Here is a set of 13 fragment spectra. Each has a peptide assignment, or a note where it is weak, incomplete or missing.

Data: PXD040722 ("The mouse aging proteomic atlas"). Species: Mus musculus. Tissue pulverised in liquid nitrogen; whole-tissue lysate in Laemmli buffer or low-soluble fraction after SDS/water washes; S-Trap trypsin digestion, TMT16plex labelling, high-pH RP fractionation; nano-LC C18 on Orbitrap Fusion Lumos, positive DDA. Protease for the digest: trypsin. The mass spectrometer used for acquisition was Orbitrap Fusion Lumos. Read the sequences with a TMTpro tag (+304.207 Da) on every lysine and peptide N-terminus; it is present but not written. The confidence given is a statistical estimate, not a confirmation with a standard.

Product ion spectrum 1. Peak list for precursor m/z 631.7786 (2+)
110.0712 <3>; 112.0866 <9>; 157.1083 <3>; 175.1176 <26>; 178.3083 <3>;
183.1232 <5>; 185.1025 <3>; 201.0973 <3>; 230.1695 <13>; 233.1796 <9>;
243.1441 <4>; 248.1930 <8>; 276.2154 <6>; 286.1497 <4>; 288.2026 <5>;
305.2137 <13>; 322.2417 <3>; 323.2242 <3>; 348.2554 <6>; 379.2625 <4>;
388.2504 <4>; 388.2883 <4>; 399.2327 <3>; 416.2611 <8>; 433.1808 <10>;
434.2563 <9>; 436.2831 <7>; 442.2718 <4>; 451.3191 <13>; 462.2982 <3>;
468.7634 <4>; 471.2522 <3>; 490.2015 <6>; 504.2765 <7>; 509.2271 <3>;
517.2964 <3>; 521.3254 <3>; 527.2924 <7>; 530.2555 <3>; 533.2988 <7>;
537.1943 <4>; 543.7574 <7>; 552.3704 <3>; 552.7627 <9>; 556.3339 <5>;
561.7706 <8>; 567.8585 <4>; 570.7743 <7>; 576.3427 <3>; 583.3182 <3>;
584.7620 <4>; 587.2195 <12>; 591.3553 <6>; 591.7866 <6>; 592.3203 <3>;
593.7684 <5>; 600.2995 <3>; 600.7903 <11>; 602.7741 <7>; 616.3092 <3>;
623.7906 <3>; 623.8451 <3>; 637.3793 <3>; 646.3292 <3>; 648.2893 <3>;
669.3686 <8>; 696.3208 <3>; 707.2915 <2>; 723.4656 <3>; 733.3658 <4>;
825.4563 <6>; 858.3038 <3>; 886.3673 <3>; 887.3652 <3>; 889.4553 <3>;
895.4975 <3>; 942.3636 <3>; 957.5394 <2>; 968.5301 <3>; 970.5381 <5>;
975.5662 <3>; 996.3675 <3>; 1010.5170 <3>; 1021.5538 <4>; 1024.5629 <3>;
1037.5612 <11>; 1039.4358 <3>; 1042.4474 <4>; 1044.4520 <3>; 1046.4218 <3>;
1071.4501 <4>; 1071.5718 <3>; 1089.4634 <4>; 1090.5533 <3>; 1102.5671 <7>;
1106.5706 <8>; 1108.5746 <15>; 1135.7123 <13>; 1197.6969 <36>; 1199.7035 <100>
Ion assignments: no assignments
Possible identities: no reliable match

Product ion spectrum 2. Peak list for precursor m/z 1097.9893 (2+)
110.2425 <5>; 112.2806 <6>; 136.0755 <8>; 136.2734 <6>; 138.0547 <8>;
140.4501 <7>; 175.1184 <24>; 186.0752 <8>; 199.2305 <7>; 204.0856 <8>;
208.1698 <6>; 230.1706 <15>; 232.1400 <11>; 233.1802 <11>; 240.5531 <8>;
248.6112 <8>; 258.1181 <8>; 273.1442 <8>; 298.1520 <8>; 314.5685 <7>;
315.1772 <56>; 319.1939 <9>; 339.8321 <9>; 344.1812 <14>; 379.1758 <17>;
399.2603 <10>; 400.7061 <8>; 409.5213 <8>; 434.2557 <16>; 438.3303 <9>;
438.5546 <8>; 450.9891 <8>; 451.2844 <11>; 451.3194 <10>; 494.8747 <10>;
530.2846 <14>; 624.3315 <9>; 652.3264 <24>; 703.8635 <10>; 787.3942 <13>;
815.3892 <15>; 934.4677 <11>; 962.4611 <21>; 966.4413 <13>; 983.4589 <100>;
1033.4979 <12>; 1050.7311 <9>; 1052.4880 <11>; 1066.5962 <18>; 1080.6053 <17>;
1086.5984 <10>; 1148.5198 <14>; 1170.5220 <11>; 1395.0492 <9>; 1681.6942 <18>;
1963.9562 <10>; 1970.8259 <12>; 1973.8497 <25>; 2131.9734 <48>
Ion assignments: no assignments
Possible identities: none found

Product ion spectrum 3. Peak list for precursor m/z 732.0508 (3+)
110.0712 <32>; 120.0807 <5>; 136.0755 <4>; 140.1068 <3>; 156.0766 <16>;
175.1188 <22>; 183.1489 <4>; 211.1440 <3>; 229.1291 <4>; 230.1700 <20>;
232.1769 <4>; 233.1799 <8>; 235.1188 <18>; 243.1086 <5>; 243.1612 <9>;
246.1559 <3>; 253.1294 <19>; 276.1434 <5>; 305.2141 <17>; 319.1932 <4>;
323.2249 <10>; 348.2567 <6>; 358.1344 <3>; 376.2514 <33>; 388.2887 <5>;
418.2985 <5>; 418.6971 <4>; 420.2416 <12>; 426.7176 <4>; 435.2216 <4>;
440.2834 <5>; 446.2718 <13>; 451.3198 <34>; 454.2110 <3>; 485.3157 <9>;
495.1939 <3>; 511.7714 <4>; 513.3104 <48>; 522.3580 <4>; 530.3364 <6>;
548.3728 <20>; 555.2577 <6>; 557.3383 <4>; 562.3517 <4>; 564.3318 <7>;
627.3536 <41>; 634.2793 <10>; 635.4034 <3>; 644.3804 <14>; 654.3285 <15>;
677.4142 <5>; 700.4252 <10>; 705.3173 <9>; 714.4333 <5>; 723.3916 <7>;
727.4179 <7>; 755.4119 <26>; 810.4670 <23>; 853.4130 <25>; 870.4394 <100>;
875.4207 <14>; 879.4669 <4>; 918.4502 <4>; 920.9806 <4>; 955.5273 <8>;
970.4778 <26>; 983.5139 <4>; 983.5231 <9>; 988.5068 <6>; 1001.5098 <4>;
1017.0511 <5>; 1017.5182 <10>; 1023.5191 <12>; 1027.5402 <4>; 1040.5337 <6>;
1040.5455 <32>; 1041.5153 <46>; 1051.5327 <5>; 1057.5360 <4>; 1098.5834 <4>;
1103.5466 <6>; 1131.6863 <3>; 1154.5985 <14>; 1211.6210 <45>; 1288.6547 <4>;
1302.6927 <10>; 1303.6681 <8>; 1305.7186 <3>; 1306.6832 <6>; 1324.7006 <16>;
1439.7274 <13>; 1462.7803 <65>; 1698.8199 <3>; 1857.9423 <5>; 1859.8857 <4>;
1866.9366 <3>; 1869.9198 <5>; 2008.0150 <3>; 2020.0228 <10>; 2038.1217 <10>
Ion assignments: no assignments
Possible identities: unknown

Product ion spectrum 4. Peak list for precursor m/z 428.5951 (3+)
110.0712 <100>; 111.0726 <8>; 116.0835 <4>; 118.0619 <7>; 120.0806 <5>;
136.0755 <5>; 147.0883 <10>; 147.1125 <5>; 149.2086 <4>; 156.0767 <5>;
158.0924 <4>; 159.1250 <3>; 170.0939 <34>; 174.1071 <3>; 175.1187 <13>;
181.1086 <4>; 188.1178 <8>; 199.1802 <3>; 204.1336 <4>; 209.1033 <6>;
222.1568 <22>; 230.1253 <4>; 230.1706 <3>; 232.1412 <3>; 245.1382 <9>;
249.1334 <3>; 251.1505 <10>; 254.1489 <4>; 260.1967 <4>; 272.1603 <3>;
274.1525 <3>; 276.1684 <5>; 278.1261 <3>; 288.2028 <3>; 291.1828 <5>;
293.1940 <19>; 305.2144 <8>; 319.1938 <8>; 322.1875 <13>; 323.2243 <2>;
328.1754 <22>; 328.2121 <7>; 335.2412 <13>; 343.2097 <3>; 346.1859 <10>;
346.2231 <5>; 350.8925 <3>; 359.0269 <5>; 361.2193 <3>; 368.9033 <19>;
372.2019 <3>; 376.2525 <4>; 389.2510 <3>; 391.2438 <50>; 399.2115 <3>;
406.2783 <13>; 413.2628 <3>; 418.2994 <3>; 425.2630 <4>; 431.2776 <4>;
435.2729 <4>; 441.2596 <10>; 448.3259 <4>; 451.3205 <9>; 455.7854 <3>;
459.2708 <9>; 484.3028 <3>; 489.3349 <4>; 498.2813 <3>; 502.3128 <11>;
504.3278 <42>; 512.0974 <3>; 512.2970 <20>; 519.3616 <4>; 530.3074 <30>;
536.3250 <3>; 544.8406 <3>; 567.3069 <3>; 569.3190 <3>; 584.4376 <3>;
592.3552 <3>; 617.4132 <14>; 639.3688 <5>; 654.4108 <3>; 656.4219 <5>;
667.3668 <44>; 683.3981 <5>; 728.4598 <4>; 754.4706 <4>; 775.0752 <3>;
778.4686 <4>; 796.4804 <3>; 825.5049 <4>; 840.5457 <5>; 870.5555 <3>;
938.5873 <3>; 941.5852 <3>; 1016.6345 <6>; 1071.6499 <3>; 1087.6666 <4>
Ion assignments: no assignments
Possible identities: none found

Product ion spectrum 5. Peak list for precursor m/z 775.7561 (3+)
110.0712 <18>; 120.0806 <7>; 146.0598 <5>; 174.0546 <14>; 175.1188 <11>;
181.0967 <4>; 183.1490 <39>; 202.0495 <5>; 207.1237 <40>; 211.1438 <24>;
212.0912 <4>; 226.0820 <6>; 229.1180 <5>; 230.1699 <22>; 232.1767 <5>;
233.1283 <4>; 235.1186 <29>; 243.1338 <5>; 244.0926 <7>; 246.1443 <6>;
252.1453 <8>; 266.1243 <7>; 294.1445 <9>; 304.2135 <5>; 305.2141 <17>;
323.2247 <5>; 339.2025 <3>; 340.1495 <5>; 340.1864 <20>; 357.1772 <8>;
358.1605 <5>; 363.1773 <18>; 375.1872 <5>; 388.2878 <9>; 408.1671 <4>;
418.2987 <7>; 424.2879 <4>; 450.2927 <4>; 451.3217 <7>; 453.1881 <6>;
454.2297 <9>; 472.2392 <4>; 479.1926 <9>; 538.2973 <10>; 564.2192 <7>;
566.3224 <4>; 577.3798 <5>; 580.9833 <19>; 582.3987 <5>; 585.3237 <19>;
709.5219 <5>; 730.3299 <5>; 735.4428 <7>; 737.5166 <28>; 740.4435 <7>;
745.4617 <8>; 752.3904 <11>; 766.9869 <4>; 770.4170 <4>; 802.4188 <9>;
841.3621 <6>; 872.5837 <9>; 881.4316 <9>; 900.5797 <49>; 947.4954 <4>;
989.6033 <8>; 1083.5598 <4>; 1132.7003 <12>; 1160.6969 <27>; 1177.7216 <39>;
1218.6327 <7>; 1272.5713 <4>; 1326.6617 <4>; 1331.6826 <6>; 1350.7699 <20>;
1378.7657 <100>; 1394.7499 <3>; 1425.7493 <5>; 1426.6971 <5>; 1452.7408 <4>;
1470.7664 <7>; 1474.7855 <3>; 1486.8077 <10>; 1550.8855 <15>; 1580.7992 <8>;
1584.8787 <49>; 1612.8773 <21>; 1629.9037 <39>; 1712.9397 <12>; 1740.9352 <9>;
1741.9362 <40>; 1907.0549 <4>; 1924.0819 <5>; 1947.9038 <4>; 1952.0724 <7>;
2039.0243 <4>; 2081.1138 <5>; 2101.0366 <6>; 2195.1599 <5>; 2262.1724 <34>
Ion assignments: no assignments
Possible identities: no peptide assigned

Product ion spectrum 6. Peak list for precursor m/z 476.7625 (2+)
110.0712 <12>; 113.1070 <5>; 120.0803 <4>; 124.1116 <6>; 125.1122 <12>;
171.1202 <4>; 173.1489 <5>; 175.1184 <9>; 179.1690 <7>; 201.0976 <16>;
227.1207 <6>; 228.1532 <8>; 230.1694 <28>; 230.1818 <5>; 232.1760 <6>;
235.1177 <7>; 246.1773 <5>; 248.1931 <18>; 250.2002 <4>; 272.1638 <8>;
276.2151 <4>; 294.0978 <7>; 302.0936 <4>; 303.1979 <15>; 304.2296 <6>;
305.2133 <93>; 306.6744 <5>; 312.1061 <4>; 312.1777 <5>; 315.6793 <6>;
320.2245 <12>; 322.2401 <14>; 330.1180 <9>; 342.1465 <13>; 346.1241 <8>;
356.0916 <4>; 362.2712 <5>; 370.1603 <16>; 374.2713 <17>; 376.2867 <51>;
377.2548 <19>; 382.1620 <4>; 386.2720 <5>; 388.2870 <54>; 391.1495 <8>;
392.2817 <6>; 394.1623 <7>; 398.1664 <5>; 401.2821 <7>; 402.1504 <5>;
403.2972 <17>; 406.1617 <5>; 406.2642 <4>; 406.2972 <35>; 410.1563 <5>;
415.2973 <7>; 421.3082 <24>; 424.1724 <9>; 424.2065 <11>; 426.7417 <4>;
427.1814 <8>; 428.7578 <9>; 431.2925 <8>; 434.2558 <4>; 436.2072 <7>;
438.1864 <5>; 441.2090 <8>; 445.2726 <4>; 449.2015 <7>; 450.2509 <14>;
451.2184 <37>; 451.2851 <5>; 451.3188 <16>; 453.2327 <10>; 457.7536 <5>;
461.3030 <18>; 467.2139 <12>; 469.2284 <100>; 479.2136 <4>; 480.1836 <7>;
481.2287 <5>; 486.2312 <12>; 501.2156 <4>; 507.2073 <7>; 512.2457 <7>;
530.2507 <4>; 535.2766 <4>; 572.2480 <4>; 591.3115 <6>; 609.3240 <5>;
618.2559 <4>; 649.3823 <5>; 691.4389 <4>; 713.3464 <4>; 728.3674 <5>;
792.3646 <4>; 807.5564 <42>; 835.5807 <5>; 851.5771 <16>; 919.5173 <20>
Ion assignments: no assignments
Possible identities: no peptide assigned

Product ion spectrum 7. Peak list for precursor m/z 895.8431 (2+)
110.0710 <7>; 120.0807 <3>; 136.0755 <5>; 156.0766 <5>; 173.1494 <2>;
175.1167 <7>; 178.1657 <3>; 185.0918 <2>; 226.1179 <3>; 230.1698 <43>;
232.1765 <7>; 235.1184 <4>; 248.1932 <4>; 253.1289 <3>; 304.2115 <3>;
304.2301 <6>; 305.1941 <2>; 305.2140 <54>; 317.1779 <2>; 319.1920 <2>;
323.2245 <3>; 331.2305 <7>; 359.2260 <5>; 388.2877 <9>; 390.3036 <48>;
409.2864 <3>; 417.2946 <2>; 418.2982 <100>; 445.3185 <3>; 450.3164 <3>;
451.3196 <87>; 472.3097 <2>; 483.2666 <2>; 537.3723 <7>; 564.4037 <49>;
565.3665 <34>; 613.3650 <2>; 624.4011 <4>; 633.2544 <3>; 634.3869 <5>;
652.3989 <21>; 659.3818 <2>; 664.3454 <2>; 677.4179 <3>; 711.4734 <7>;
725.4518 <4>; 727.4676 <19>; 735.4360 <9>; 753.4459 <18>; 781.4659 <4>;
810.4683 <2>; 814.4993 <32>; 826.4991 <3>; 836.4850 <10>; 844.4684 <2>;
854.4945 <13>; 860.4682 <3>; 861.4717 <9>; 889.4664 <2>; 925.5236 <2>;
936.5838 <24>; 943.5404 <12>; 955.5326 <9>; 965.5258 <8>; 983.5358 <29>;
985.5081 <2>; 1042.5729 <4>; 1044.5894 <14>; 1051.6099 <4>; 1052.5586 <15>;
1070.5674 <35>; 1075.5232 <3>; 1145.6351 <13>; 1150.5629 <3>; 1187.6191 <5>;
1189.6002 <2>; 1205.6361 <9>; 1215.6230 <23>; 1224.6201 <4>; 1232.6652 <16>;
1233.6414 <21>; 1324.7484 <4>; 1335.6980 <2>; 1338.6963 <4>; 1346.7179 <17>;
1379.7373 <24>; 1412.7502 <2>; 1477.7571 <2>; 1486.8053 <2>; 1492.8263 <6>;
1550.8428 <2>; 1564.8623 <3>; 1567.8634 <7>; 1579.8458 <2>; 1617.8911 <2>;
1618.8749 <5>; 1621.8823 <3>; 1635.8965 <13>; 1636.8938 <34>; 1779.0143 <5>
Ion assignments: no assignments
Possible identities: no reliable match

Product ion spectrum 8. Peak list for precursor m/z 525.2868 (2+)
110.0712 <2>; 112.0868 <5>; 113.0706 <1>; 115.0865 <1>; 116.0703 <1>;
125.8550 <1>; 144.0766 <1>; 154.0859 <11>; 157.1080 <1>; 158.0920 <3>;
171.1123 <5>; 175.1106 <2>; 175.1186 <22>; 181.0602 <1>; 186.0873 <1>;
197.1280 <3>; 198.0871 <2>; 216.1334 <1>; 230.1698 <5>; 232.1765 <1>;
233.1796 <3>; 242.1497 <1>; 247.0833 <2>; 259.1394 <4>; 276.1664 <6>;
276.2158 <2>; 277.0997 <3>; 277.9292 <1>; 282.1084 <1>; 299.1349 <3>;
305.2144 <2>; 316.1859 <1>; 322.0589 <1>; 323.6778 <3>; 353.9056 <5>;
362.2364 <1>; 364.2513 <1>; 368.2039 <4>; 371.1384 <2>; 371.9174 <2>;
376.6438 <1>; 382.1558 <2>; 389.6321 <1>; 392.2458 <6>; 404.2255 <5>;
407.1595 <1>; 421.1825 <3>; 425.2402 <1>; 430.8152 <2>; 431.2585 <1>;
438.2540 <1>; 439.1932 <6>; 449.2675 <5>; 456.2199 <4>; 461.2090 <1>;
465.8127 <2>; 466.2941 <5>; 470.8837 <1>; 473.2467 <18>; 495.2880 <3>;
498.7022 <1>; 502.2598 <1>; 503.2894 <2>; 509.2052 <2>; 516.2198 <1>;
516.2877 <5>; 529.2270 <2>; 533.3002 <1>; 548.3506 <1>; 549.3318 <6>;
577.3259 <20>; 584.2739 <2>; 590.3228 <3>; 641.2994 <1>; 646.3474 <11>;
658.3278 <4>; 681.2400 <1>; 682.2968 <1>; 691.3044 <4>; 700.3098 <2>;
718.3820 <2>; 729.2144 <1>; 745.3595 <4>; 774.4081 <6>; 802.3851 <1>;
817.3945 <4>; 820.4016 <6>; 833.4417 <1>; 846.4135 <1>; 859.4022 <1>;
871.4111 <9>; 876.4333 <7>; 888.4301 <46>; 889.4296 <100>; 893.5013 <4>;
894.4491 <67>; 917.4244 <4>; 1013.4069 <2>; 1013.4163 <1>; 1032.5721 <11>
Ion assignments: no assignments
Possible identities: unknown

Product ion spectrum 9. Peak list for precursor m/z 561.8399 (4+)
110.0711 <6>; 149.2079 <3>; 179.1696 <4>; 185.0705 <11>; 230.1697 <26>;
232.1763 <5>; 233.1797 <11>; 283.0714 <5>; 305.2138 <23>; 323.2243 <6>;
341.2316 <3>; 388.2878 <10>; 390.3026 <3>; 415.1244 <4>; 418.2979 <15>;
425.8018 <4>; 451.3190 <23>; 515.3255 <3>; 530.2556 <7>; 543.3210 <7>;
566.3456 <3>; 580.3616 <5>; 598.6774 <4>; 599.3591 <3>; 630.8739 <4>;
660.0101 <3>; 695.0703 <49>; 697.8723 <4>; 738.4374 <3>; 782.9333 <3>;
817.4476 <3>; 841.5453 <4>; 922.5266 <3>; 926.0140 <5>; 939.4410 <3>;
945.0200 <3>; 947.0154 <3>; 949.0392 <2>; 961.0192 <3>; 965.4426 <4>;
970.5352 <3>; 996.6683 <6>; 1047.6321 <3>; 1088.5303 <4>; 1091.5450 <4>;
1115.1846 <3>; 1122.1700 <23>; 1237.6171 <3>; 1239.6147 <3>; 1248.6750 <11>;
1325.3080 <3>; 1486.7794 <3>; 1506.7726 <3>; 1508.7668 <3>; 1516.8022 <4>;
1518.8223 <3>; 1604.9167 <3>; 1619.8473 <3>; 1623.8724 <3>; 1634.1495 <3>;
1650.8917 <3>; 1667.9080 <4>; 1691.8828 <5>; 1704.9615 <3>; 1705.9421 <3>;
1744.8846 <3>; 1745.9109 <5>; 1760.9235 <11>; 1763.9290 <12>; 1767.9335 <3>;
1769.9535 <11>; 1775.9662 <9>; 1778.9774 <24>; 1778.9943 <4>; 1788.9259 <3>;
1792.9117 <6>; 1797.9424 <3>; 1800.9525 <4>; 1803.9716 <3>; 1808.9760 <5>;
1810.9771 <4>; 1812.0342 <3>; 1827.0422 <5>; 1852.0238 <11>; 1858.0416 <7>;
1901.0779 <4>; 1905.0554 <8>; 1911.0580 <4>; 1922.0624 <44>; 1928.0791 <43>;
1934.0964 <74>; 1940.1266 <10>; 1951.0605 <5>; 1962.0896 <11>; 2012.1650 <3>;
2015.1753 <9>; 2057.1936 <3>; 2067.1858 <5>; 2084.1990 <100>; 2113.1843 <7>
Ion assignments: no assignments
Possible identities: unassigned

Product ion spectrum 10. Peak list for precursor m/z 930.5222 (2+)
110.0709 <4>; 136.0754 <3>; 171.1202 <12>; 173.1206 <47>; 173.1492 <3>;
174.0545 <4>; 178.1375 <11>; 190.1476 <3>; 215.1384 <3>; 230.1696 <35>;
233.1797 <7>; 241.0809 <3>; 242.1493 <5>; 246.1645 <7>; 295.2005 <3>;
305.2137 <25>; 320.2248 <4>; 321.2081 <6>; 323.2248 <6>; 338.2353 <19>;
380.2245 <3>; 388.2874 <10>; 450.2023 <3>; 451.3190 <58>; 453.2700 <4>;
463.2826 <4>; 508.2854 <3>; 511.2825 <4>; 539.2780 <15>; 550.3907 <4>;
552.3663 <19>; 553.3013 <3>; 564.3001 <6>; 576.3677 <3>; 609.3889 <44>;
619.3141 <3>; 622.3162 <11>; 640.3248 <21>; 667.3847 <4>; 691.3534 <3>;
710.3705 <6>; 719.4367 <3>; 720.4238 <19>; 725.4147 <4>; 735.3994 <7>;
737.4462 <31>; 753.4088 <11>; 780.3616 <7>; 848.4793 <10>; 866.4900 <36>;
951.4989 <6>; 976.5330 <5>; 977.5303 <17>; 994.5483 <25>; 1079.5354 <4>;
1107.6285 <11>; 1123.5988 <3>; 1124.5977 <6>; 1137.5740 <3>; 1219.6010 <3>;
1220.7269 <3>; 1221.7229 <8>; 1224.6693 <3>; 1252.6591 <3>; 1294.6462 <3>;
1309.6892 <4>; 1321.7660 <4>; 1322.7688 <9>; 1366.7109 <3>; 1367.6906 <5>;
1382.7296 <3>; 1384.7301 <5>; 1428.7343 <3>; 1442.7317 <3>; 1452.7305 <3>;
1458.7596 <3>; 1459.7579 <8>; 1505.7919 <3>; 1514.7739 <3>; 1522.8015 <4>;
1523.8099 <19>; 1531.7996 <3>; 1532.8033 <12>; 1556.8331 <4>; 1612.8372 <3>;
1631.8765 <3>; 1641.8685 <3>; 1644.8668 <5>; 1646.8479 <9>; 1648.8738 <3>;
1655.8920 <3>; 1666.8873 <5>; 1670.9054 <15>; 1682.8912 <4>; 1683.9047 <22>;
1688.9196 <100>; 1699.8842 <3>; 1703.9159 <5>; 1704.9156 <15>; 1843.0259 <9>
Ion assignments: 1107.6285 y9, 1321.7660 y11 +TI, 539.2780 b2 +M[+15.9949]S, 640.3248 b3 +T, 753.4088 b4 +I, 866.4900 b5 +I, 994.5483 b6 +Q, 622.3162 b3-H2O, 735.3994 b4-H2O, 848.4793 b5-H2O, 976.5330 b6-H2O, 977.5303 b6-NH3, 511.2825 a2, 725.4147 a4, 305.2137 whole tag
Possible identities:
- M[+15.9949]STIIQPLNRNRP | 30%

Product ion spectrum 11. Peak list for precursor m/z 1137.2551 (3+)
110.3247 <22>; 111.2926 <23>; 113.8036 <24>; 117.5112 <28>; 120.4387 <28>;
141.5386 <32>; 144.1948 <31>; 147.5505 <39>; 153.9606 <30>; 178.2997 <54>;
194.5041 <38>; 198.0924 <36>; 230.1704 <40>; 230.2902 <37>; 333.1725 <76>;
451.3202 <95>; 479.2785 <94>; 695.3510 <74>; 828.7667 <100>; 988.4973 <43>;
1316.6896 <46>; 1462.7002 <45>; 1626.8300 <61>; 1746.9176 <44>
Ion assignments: no assignments
Possible identities: no confident match

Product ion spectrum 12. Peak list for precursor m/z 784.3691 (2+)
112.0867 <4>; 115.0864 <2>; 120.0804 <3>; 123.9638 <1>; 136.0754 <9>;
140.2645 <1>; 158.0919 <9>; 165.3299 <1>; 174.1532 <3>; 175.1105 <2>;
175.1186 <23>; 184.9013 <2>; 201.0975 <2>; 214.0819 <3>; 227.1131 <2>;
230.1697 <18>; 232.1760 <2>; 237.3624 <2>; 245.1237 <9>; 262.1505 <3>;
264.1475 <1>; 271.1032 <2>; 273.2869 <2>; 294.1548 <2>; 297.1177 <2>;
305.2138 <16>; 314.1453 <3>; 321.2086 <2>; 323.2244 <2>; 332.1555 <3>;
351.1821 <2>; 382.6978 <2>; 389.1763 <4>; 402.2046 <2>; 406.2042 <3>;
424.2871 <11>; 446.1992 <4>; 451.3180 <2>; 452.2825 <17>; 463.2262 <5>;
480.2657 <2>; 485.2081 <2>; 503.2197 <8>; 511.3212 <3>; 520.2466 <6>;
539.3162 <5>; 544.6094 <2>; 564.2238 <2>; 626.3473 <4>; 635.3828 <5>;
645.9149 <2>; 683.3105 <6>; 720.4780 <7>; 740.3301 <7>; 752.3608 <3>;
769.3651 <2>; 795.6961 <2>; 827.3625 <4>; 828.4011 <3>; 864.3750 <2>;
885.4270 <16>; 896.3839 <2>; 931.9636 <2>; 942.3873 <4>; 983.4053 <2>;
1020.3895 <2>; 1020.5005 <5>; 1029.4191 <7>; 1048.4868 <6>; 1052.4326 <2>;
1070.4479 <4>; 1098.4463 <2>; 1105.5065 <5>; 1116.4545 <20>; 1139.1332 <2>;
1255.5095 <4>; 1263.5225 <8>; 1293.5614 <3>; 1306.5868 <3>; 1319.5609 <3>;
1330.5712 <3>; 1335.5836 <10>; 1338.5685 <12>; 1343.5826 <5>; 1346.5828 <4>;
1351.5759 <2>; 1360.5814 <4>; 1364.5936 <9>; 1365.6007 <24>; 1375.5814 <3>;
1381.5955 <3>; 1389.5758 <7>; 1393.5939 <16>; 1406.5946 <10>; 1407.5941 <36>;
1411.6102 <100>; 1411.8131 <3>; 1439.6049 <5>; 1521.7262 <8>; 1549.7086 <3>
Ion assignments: no assignments
Possible identities: none found

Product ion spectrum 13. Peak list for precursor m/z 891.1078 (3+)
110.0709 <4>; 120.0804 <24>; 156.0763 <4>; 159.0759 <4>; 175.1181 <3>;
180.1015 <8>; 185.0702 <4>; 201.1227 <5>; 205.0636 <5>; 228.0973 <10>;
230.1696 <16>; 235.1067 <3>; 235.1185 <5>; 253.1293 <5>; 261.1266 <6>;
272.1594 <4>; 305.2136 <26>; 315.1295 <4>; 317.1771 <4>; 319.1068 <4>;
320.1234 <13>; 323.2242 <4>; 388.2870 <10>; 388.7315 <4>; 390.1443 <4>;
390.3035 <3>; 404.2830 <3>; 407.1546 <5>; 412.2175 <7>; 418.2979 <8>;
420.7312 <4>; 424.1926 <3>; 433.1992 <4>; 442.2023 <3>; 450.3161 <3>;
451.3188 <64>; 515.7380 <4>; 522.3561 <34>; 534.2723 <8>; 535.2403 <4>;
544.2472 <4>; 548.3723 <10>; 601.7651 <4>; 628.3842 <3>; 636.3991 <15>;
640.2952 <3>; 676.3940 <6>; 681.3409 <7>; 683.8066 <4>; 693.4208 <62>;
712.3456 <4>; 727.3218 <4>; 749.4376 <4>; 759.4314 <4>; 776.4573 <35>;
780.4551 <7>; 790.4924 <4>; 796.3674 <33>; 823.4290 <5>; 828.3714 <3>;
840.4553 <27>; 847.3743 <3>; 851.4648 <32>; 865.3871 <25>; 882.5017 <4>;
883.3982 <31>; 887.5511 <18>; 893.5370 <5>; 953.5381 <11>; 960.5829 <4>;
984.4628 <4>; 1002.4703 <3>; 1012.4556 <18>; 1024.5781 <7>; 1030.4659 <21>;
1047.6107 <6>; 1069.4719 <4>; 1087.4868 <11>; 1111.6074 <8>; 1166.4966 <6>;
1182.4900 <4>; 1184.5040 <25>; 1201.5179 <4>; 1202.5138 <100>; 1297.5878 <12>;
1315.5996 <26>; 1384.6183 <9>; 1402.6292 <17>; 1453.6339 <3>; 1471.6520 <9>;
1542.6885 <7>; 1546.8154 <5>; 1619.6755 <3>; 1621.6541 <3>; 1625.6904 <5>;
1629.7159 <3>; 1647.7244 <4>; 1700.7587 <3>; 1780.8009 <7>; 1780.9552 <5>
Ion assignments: no assignments
Possible identities: none found